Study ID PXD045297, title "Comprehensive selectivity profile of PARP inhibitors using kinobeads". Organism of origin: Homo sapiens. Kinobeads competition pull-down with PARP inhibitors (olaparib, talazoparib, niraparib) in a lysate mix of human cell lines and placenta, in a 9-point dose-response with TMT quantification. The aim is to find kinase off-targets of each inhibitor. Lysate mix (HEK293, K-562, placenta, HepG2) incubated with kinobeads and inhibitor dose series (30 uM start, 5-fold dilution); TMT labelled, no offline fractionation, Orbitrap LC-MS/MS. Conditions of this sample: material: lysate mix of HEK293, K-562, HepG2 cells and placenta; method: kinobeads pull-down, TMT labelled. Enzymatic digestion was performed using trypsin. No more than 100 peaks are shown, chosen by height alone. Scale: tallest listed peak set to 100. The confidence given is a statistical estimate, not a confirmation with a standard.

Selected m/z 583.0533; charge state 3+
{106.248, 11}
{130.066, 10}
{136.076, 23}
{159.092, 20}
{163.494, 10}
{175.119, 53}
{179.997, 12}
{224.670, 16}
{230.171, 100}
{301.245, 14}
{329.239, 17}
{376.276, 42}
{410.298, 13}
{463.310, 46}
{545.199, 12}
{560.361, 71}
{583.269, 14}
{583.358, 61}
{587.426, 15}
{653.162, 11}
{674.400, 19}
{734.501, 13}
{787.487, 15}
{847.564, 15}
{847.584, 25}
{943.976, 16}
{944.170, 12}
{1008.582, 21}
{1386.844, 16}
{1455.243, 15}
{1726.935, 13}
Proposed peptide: [+229.1629]-K[+229.1629]FLILNPSK[+229.1629] (confidence 0.99)
Calculated monoisotopic mass: 1746.1376 Da | Mass error: +0.3 ppm | Backbone bonds with an ion: 8 of 8 | From protein: Serine/threonine-protein kinase MARK2 (MARK2, Q7KZI7) | Position in protein: 283-291 | Taxon: Homo sapiens | Measured neutral mass: 1746.138 Da
Peak identities: 230.171 cleaved tag, 376.276 y1, 463.310 y2, 560.361 y3, 587.426 b1, 674.400 y4, 734.501 b2, 787.487 y5, 847.584 b3